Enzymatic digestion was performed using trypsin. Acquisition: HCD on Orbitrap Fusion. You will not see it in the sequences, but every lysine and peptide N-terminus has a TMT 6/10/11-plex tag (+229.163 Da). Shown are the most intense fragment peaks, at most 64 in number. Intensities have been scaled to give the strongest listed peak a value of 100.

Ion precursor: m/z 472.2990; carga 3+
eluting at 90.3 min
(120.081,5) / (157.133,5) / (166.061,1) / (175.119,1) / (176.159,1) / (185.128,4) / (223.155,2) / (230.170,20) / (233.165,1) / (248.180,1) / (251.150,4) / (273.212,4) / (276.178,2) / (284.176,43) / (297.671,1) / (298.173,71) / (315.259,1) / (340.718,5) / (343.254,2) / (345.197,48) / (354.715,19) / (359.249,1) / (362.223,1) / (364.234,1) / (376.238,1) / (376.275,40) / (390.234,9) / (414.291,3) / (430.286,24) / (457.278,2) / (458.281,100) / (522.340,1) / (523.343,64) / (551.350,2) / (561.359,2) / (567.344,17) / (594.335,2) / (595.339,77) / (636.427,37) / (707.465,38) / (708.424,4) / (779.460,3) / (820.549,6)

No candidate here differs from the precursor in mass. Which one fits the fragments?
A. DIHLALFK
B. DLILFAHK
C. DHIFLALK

Candidate A, DIHLALFK. How many b and y ions does each candidate match? 13 for A, 3 for B and 5 for C.

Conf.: 99%
What each peak is:
376.275  y1
523.343  y2
636.427  y3
707.465  y4
820.549  y5
345.197  b1
458.281  b2
595.339  b3
298.173  b3^2+
708.424  b4
354.715  b4^2+
779.460  b5
390.234  b5^2+
359.249  y1-17
430.286  a2
567.344  a3
157.133  int(LA-28)
185.128  int(LA)
223.155  int(IH-28)
251.150  int(IH)
364.234  int(IHL)
120.081  Imm-F
230.170  cleaved tag